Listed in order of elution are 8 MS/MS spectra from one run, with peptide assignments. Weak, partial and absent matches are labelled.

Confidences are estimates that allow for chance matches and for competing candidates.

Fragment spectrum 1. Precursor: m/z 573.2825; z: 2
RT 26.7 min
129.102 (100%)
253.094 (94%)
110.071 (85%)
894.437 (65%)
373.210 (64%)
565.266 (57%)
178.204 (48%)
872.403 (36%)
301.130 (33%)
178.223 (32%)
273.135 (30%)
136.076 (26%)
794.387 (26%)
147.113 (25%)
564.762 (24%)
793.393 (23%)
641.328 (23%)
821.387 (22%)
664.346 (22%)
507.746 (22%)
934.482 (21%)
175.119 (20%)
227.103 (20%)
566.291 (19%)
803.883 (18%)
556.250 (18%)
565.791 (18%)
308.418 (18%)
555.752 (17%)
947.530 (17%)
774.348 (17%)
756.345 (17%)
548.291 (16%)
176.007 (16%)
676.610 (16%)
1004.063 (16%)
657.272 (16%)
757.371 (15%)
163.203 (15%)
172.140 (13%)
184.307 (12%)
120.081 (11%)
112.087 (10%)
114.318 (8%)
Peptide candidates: not identified

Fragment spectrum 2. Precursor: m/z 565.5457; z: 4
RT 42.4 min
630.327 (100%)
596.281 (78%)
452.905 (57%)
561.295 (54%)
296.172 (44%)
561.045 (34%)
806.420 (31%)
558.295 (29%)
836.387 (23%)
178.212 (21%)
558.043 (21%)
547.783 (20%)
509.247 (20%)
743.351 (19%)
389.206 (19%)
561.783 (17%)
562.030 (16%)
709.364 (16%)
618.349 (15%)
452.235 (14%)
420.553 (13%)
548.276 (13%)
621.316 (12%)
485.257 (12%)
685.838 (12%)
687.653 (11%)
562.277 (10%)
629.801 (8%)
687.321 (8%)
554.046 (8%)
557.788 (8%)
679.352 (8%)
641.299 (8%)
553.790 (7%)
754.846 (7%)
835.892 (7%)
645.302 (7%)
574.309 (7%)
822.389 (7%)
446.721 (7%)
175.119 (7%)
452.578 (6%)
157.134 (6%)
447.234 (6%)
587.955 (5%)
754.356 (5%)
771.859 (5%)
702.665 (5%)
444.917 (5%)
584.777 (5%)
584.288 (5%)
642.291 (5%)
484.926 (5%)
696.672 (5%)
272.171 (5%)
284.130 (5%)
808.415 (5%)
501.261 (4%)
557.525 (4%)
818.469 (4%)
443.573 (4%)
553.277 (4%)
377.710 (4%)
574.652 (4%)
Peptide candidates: not identified

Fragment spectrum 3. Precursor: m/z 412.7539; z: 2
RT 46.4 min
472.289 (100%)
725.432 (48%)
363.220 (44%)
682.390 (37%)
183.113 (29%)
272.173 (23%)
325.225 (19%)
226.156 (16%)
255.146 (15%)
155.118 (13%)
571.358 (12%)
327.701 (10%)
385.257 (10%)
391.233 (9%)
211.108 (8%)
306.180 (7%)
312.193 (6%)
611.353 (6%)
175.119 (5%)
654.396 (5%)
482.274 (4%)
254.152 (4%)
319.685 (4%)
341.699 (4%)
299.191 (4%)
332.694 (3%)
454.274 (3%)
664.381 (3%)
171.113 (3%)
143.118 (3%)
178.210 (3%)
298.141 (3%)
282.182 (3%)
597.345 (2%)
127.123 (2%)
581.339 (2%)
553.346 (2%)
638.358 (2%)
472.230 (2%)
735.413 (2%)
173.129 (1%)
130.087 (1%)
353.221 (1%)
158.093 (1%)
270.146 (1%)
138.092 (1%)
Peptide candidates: no confident match

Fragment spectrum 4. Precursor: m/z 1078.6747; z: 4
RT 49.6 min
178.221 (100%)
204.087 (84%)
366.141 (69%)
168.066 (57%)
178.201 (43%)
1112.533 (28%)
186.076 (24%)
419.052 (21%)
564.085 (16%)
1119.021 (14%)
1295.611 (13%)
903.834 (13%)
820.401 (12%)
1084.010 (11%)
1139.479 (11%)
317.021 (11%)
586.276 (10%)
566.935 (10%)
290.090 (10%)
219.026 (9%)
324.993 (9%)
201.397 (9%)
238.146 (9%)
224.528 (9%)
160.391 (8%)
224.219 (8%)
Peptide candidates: unassigned

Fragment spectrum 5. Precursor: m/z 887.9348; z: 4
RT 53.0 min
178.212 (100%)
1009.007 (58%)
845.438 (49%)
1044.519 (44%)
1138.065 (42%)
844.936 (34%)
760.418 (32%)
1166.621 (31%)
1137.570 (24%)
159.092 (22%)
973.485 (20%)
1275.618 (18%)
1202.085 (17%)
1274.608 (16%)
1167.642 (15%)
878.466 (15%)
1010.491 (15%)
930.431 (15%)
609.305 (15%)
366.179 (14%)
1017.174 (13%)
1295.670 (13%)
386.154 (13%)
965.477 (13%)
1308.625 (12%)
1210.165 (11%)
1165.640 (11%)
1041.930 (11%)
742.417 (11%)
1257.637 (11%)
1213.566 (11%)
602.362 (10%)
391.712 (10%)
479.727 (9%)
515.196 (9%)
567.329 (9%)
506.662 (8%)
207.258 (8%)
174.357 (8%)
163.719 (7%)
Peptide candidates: not identified

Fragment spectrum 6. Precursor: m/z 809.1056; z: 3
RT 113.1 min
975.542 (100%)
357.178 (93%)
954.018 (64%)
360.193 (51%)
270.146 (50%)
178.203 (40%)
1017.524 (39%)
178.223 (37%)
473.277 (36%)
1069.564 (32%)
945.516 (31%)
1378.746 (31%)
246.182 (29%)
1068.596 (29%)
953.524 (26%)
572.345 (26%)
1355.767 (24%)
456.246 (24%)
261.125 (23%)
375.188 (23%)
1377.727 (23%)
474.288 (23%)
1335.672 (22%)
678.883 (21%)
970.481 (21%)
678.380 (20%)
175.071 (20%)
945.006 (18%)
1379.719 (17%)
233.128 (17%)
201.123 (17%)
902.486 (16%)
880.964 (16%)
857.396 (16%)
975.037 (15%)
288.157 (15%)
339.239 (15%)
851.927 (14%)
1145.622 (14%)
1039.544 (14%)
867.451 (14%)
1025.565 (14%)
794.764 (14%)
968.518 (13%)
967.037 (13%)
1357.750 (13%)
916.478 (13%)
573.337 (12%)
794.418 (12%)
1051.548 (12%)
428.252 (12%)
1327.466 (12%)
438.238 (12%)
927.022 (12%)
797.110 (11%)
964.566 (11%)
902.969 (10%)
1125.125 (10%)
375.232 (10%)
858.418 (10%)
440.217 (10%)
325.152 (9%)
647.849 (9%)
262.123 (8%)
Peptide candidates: unassigned

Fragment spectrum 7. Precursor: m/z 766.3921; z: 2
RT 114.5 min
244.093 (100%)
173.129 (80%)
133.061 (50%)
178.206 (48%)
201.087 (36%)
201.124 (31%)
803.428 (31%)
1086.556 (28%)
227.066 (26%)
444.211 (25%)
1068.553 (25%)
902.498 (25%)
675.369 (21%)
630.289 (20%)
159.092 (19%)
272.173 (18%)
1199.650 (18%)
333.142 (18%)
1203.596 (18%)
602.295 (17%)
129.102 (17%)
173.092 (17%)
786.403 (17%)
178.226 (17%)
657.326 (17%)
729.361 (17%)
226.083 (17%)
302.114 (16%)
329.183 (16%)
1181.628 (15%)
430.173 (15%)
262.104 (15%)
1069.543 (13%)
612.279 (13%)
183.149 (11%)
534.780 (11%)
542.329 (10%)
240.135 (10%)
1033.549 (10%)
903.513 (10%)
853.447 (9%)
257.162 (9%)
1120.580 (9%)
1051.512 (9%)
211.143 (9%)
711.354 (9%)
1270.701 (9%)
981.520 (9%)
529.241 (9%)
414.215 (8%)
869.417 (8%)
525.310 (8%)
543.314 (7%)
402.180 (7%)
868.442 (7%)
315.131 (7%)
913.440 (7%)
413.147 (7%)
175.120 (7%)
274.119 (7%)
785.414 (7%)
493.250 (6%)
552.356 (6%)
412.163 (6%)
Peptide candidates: unidentified

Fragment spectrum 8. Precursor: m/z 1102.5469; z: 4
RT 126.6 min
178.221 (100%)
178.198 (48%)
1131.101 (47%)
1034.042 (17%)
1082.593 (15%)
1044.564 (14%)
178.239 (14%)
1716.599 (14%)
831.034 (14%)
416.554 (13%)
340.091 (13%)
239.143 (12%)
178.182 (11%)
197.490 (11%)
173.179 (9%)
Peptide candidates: not identified

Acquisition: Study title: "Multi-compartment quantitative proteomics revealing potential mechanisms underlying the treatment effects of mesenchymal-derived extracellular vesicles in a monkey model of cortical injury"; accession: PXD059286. The sample was prepared from Macaca mulatta. The sample: material: depleted plasma; health: cortical injury of primary motor cortex; time: 14 days after injury (before second infusion). Proteolysis was carried out with trypsin. Spectra were acquired by HCD fragmentation; the instrument was Orbitrap Fusion Lumos.